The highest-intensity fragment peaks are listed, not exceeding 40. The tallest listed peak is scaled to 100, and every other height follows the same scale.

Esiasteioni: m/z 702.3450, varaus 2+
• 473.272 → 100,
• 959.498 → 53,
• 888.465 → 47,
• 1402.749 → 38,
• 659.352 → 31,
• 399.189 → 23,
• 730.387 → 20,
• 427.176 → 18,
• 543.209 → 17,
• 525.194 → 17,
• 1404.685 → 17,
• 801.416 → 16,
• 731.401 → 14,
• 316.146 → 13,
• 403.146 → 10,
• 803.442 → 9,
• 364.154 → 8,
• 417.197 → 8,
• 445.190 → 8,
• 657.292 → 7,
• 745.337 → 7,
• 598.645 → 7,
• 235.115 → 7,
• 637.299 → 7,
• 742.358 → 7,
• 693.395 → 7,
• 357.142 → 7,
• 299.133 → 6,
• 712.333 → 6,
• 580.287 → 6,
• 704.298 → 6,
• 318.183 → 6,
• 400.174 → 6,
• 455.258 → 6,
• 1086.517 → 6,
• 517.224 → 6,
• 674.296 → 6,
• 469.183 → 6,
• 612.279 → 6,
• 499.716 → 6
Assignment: LDSEASAAWPQTK
Match confidence: near certain
Mods: none
Elemental formula: C61H94N16O22
Monoisotopic mass: 1402.6729 Da
Mass error: +1.8 ppm
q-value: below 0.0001
Protein: Hot dog superfamily protein (CCNA_00216, A0A0H3C5E6)
Residues: 55-67
Taxon: Caulobacter vibrioides
Interpreted peaks: 473.27 (y4+), 959.50 (y9+), 888.47 (y8+), 659.35 (y5+), 730.39 (y6+), 427.18 (b4-H2O+), 801.42 (y7+), 316.15 (b3+), 403.15 (DSEA internal), 417.20 (a4+), 445.19 (b4+), 745.34 (b8+), 637.30 (y12-NH3++), 455.26 (y4-H2O+), 674.30 (b7+)

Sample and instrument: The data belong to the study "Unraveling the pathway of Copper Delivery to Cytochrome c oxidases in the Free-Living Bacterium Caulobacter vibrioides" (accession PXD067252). The sample material stems from Caulobacter vibrioides NA1000. Sample details: strain: NA1000; material: whole cells. Digestion was done with trypsin. Acquisition instrument: timsTOF Pro.